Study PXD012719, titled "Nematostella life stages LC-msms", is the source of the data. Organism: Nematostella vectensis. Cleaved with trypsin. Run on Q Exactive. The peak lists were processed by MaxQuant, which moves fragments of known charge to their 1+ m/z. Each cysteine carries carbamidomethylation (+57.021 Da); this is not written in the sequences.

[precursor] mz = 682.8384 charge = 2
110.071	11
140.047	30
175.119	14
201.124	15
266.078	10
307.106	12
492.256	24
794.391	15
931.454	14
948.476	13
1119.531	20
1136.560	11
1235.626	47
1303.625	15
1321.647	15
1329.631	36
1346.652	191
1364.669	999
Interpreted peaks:
  110.071 imm. H
  175.119 y1+
  201.124 a2+
  492.256 y4+
  794.391 y6-NH3+
  931.454 y7-NH3+
  948.476 y7+
  1119.531 y9-NH3+
  1136.560 y9+
  1235.626 y10+
  1364.669 precursor+
Call: EVSTHYRPYGR
Estimated probability: 0.90
PTMs: none
Chemical formula: C60H89N19O18
Bonds covered: 5 of 10
Protein match: 3-keto-disaccharide hydrolase domain-containing protein (NEMVEDRAFT_v1g246689, A7SQ30)
Location: 170-180
Measured neutral mass: 1363.662 Da